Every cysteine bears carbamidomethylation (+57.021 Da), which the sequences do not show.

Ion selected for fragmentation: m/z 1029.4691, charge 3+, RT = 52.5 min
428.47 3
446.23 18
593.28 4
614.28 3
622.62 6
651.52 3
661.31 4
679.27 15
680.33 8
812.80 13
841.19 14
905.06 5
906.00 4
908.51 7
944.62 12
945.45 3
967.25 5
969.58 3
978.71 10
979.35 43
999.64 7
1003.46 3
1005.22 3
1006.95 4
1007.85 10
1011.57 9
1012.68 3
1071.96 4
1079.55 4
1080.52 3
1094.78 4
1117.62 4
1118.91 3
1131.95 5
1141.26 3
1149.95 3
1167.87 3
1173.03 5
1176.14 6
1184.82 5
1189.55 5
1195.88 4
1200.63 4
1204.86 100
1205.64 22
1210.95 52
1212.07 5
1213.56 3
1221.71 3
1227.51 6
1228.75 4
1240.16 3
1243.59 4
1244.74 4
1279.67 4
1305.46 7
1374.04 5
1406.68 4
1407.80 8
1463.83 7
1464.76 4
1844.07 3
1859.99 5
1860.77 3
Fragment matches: 1204.86 is y25(2+), 979.35 is b21(2+), 679.27 is b8 or y14(2+), 841.19 is y18(2+), 812.80 is y17(2+), 944.62 is y10, 978.71 is y20(2+), 1007.85 is b22(2+), 1463.83 is b16, 1227.51 is y13, 1374.04 is y29(2+), 1859.99 is b20, 905.06 is y19(2+), 1464.76 is b16 iso1, 1406.68 is b15, 1240.16 is y26(2+), 945.45 is y10 iso1
Possible sequences: {"GLP[+15.9949]GPP[+15.9949]GAP[+15.9949]GPQGFQGPP[+15.9949]GEPGEP[+15.9949]GGSGPM[+15.9949]GPR": "speculative", "GLP[+15.9949]GPP[+15.9949]GAP[+15.9949]GPQGFQGPP[+15.9949]GEPGEP[+15.9949]GGSGP[+15.9949]MGPR": "speculative", "GLP[+15.9949]GPP[+15.9949]GAP[+15.9949]GPQGFQGPP[+15.9949]GEPGEP[+15.9949]GGSGPMGP[+15.9949]R": "speculative"}
Too few site-determining ions to place the modification firmly.

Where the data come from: The sample was taken from Mus musculus. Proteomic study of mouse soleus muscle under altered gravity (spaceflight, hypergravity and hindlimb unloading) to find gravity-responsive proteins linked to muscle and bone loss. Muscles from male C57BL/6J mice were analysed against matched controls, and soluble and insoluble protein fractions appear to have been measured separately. Conditions of this sample: strain: C57BL/6J; material: soleus muscle; treatment: hypergravity. Digestion was done with trypsin. Source instrument: LTQ Orbitrap Elite. Fragment tolerance: 0.5 m/z.